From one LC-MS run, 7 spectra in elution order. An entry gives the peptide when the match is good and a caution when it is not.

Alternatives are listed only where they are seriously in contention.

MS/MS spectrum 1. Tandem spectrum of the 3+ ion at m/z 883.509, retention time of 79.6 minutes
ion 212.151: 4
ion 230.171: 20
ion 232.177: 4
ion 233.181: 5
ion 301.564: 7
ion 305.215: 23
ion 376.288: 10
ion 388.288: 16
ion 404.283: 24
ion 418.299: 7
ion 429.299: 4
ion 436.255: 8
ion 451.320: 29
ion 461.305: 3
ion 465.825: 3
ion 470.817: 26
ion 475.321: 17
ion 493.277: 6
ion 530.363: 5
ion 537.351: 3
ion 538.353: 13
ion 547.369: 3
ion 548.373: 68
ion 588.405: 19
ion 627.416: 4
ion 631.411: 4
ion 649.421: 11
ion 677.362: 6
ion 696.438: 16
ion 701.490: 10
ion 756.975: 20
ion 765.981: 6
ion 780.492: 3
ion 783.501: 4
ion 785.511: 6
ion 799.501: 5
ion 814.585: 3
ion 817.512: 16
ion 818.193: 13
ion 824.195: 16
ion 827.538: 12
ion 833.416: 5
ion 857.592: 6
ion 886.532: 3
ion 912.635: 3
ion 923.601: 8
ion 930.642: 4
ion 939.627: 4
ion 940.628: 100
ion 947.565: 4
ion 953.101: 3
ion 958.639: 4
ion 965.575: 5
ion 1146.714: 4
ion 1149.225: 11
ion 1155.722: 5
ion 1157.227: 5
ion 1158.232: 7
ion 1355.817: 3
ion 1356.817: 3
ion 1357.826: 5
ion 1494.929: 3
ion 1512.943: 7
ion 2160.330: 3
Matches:
1) (+304.21)-VAIIRT(+79.97)PPK(+304.21)S(+79.97)PATPK(+304.21): 90%
2) (+304.21)-VAIIRT(+79.97)PPK(+304.21)SPAT(+79.97)PK(+304.21): 5%
Localization is not certain.
Matched intensity: 60% | Bond coverage: 9 of 14 | From protein: Microtubule-associated protein 2 (Map2, P20357) | Position in protein: 1645-1659 | Neutral mass: 2647.505 Da
Assignments, taking the likeliest candidate:
m/z 305.215: intact tag
m/z 376.288: a1
m/z 404.283: b1
m/z 429.299: b5^2
m/z 451.320: y1
m/z 470.817: b6-H3PO4^2
m/z 475.321: b2
m/z 530.363: y2-H2O
m/z 548.373: y2
m/z 588.405: b3
m/z 627.416: int(PPK(+304.21))
m/z 631.411: y3-H2O
m/z 649.421: y3
m/z 701.490: b4
m/z 756.975: y9-H3PO4^2
m/z 799.501: y5-H2O
m/z 817.512: y5
m/z 857.592: b5
m/z 886.532: y6-H3PO4
m/z 940.628: b6-H3PO4
m/z 1512.943: y9-H3PO4

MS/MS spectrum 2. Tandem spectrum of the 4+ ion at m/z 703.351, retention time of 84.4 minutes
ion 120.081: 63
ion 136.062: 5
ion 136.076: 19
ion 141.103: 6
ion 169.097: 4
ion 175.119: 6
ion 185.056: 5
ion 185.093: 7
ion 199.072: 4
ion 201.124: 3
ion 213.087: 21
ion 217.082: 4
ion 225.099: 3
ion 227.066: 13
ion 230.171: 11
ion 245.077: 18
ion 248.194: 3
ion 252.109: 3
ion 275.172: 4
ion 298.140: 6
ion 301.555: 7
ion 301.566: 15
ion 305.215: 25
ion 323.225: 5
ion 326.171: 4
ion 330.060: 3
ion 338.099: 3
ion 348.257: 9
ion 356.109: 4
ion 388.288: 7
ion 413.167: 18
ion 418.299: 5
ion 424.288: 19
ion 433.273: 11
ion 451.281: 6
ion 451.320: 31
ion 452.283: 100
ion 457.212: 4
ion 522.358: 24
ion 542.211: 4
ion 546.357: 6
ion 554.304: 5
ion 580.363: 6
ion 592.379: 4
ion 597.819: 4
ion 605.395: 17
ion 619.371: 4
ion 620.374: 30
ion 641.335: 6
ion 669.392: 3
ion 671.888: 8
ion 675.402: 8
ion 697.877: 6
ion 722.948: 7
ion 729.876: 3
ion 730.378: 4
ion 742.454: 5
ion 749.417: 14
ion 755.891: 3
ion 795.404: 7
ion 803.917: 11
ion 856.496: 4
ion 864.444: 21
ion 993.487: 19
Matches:
1) (+304.21)-FPAEDEFPDLSSHNNHM(+15.99)AK(+304.21): 99%
Matched intensity: 70% | Bond coverage: 9 of 18 | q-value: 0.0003 | From protein: Creatine kinase B-type (Ckb, Q04447) | Position in protein: 14-32 | Neutral mass: 2809.375 Da
Assignments:
m/z 120.081: F immonium
m/z 141.103: int(PA-CO)
m/z 169.097: int(PA)
m/z 185.093: int(PD-CO)
m/z 201.124: int(LS)
m/z 213.087: int(PD)
m/z 217.082: int(ED-CO)
m/z 225.099: int(SH)
m/z 227.066: int(ED-H2O)
m/z 245.077: int(ED)
m/z 252.109: int(HN)
m/z 298.140: int(PAE)
m/z 305.215: intact tag
m/z 326.171: int(PDL)
m/z 413.167: int(PAED)
m/z 424.288: a1
m/z 451.320: y1
m/z 452.283: b1
m/z 522.358: y2
m/z 542.211: int(PAEDE)
m/z 592.379: a3
m/z 605.395: y3-CH4SO
m/z 620.374: b3
m/z 669.392: y3
m/z 697.877: y10-CH4SO^2
m/z 729.876: y10^2
m/z 730.378: y10^2 isotope
m/z 742.454: y4-CH4SO
m/z 749.417: b4
m/z 856.496: y5-CH4SO
m/z 864.444: b5
m/z 993.487: b6

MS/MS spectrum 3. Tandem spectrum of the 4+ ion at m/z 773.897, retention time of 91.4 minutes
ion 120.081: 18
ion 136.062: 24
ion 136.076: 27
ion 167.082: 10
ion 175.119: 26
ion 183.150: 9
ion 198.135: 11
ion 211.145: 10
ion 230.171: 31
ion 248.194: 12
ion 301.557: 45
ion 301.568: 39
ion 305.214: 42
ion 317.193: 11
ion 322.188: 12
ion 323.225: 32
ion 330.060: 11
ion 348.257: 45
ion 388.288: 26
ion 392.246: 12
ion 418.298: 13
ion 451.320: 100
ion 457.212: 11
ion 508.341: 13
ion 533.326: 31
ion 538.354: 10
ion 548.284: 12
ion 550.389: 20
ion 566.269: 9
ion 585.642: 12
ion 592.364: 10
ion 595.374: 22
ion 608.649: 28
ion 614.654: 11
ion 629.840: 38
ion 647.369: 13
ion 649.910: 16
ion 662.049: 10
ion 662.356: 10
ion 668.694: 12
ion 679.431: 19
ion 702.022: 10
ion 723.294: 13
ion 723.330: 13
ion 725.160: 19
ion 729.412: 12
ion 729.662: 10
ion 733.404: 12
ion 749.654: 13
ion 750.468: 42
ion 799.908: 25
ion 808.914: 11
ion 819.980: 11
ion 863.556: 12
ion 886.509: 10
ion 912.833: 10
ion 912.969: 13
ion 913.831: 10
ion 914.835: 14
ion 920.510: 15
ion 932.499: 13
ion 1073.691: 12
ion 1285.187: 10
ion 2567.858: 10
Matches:
1) (+304.21)-LDNVGETRS(+79.97)PQDRS(+79.97)PILAEVK(+304.21): 98%
Matched intensity: 35% | Bond coverage: 10 of 20 | From protein: Voltage-gated delayed rectifier potassium channel KCNH1 (Kcnh1, Q60603) | Position in protein: 891-911 | Neutral mass: 3091.559 Da
Assignments:
m/z 305.214: intact tag
m/z 418.298: b1
m/z 451.320: y1
m/z 533.326: b2
m/z 550.389: y2
m/z 629.840: b9-H3PO4^2
m/z 647.369: b3
m/z 649.910: y9-H3PO4^2
m/z 679.431: y3
m/z 729.412: b4-NH3
m/z 750.468: y4
m/z 799.908: b12-H3PO4^2
m/z 819.980: y12-H3PO4^2
m/z 863.556: y5
m/z 932.499: b6
m/z 1073.691: y7

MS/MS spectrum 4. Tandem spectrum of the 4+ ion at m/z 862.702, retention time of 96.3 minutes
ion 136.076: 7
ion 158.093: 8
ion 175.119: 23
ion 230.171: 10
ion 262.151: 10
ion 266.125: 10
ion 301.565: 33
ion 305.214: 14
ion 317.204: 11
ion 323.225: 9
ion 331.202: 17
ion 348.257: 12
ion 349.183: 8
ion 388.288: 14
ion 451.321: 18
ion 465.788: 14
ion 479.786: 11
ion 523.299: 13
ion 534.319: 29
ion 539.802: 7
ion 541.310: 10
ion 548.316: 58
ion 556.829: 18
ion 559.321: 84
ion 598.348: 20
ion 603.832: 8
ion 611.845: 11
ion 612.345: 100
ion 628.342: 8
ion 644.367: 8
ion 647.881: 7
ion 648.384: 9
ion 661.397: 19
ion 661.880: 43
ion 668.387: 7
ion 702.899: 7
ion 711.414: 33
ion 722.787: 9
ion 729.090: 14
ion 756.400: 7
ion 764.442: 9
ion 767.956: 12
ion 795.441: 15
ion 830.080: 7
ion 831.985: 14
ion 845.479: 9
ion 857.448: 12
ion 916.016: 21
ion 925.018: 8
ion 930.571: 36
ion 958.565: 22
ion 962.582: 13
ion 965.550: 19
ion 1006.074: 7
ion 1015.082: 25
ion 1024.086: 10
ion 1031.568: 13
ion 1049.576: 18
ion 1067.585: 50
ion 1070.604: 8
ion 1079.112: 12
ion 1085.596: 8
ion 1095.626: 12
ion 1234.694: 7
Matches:
1) (+304.21)-RAEPSLHQVVLQPSRLS(+79.97)PLTQS(+79.97)PLSSR: 80%
2) (+304.21)-RAEPSLHQVVLQPS(+79.97)RLSPLTQS(+79.97)PLSSR: 15%
Localization is not certain.
From protein: Protein turtle homolog B (Igsf9b, E9PZ19) | Position in protein: 1186-1212 | Neutral mass: 3446.779 Da
Assignments, taking the likeliest candidate:
m/z 158.093: y1-NH3
m/z 175.119: y1
m/z 262.151: y2
m/z 266.125: int(HQ)
m/z 305.214: intact tag
m/z 331.202: b3^2
m/z 349.183: y3
m/z 479.786: b6^2
m/z 539.802: b7-NH3^2
m/z 541.310: y5-H2O
m/z 548.316: b7^2
m/z 559.321: y5
m/z 603.832: b8-NH3^2
m/z 612.345: b8^2
m/z 628.342: y6-H3PO4
m/z 644.367: b3-NH3
m/z 661.397: b3
m/z 661.880: b9^2
m/z 668.387: b15^3
m/z 702.899: b10-NH3^2
m/z 711.414: b10^2
m/z 756.400: y7-H3PO4
m/z 767.956: b11^2
m/z 831.985: b12^2
m/z 845.479: b5
m/z 857.448: y8-H3PO4
m/z 930.571: a6
m/z 958.565: b6
m/z 1067.585: y10-H3PO4
m/z 1095.626: b7

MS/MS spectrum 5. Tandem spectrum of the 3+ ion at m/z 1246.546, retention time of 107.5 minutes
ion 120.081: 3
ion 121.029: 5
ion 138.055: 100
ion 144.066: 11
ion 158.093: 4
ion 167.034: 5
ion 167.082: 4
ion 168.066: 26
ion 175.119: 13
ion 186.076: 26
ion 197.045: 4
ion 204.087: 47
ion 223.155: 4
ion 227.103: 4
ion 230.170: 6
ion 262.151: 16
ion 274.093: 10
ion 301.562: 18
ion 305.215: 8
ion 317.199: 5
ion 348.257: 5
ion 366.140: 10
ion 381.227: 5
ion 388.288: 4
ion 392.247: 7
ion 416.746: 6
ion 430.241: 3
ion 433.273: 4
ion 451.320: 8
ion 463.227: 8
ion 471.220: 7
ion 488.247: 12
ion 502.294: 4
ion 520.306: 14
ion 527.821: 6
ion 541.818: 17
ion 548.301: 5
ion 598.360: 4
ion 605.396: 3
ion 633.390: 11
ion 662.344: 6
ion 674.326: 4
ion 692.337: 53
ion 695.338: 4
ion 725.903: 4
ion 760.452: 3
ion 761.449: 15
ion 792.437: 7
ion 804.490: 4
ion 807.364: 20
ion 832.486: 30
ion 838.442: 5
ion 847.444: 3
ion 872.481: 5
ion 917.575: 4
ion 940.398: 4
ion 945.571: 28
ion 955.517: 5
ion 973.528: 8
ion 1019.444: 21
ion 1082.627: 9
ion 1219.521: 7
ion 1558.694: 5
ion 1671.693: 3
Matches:
1) (+304.21)-SQLQALHIGM(+15.99)DS(+79.97)SSIGS(+79.97)GPGDAEPDDGFPESR: 30%
2) (+304.21)-SQLQALHIGM(+15.99)DSS(+79.97)SIGS(+79.97)GPGDAEPDDGFPESR: 25%
3) (+304.21)-SQLQALHIGM(+15.99)DSSS(+79.97)IGS(+79.97)GPGDAEPDDGFPESR: 20%
4) (+304.21)-SQLQALHIGM(+15.99)DS(+79.97)S(+79.97)SIGSGPGDAEPDDGFPESR: 10%
Localization is not certain.
From protein: Rho-associated protein kinase 2 (Rock2, P70336) | Position in protein: 1121-1152 | Neutral mass: 3736.616 Da
Assignments, taking the likeliest candidate:
m/z 120.081: F immonium
m/z 158.093: y1-NH3
m/z 175.119: y1
m/z 227.103: int(EP)
m/z 262.151: y2
m/z 305.215: intact tag
m/z 392.247: b1
m/z 471.220: y4-NH3
m/z 488.247: y4
m/z 502.294: b2-H2O
m/z 520.306: b2
m/z 541.818: b7^2
m/z 598.360: b8^2
m/z 605.396: a3
m/z 633.390: b3
m/z 674.326: y6-H2O
m/z 692.337: y6
m/z 761.449: b4
m/z 804.490: a5
m/z 807.364: y7
m/z 832.486: b5
m/z 917.575: a6
m/z 945.571: b6
m/z 1019.444: y9
m/z 1082.627: b7
m/z 1219.521: y11
m/z 1671.693: y17-H3PO4

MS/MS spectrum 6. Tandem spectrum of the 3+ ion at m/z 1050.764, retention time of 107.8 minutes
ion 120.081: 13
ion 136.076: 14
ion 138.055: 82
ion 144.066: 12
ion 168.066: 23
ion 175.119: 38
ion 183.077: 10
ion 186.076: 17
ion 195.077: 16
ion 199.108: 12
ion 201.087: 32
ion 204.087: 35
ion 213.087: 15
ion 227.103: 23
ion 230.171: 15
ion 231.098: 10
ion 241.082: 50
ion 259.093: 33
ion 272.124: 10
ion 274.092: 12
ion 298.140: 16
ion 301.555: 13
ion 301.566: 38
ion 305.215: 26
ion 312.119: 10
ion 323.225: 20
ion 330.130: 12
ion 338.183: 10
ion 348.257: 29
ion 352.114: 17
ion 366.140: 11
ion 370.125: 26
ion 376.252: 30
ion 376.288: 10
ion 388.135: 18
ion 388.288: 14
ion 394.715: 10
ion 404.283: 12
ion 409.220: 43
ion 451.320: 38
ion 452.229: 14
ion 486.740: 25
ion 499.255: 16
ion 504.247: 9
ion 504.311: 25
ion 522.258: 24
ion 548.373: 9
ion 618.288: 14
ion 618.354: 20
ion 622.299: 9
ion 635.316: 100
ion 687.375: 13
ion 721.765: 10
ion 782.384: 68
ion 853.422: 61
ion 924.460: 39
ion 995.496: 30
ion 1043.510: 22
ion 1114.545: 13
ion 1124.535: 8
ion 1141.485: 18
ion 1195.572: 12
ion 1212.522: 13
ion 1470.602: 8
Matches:
1) (+304.21)-AQNS(+79.97)TDS(+79.97)AAEEEEEAEAAAFPEAYR: 80%
2) (+304.21)-AQNST(+79.97)DS(+79.97)AAEEEEEAEAAAFPEAYR: 15%
Localization is not certain.
From protein: Brain-enriched guanylate kinase-associated protein (Begain, Q68EF6) | Position in protein: 259-283 | Neutral mass: 3149.270 Da
Assignments, taking the likeliest candidate:
m/z 120.081: F immonium
m/z 136.076: Y immonium
m/z 175.119: y1
m/z 183.077: int(AE-H2O)
m/z 199.108: int(PE-CO)
m/z 201.087: int(AE)
m/z 227.103: int(PE)
m/z 231.098: int(EE-CO)
m/z 241.082: int(EE-H2O)
m/z 259.093: int(EE)
m/z 272.124: int(AAE)
m/z 298.140: int(PEA)
m/z 305.215: intact tag
m/z 312.119: int(AEE-H2O)
m/z 330.130: int(AEE)
m/z 338.183: y2
m/z 348.257: a1
m/z 370.125: int(EEE-H2O)
m/z 376.252: b1
m/z 388.135: int(EEE)
m/z 409.220: y3
m/z 504.311: b2
m/z 618.288: y5-NH3
m/z 618.354: b3
m/z 635.316: y5
m/z 687.375: b4-H3PO4
m/z 782.384: y6
m/z 853.422: y7
m/z 924.460: y8
m/z 995.496: y9
m/z 1124.535: y10
m/z 1141.485: b8-H3PO4
m/z 1195.572: y11
m/z 1212.522: b9-H3PO4
m/z 1470.602: b11-H3PO4

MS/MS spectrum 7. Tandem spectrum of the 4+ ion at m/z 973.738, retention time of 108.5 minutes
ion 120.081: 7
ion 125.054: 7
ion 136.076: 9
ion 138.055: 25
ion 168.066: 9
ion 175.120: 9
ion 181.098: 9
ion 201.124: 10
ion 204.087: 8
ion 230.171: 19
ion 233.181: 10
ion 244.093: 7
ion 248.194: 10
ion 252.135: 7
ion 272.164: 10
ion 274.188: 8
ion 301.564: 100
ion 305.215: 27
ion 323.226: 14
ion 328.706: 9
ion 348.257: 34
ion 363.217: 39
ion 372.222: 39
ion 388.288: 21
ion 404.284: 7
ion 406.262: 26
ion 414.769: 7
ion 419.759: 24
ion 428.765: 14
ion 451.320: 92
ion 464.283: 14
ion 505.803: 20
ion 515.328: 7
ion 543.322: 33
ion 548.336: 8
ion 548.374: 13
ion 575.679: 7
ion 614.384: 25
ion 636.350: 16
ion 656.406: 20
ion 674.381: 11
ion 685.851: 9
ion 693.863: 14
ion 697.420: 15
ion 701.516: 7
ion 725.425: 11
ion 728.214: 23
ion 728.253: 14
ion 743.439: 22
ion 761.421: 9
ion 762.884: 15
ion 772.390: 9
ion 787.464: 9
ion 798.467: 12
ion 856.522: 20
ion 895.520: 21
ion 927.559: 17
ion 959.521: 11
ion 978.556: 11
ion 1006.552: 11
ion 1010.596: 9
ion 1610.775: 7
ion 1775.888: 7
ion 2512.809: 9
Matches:
1) (+304.21)-THLSLATNEDSSLLGK(+304.21)DS(+79.97)PPT(+79.97)PTM(+15.99)YK(+304.21): 35%
2) (+304.21)-THLSLATNEDSS(+79.97)LLGK(+304.21)DS(+79.97)PPTPTM(+15.99)YK(+304.21): 15%
3) (+304.21)-THLSLATNEDS(+79.97)SLLGK(+304.21)DS(+79.97)PPTPTM(+15.99)YK(+304.21): 15%
4) (+304.21)-THLSLATNEDSS(+79.97)LLGK(+304.21)DSPPT(+79.97)PTM(+15.99)YK(+304.21): 5%
Localization is not certain.
Neutral mass: 3890.923 Da
Assignments, taking the likeliest candidate:
m/z 136.076: Y immonium
m/z 201.124: int(LS)
m/z 244.093: int(NE)
m/z 272.164: b2^2
m/z 305.215: intact tag
m/z 328.706: b3^2
m/z 363.217: b4-H2O^2
m/z 372.222: b4^2
m/z 406.262: b1
m/z 419.759: b5-H2O^2
m/z 428.765: b5^2
m/z 451.320: y1
m/z 464.283: b6^2
m/z 505.803: b7-H2O^2
m/z 515.328: a2
m/z 543.322: b2
m/z 548.336: int(K(+304.21)D)
m/z 614.384: y2
m/z 636.350: b9^2
m/z 656.406: b3
m/z 693.863: b10^2
m/z 697.420: y3-CH4SO
m/z 725.425: b4-H2O
m/z 743.439: b4
m/z 761.421: y3
m/z 798.467: y4-CH4SO
m/z 856.522: b5
m/z 895.520: y5-CH4SO
m/z 927.559: b6
m/z 959.521: y5
m/z 1010.596: b7-H2O

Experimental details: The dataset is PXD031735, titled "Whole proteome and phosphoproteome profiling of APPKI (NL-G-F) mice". Sample origin: Mus musculus. Brain proteome and phosphoproteome of APP knock-in (NL-G-F) mice were profiled with TMT labelling and compared with wild type controls to understand molecular changes in amyloid pathology. Recorded for this sample: material: brain. The protease here was trypsin. These are HCD spectra acquired on Q Exactive HF.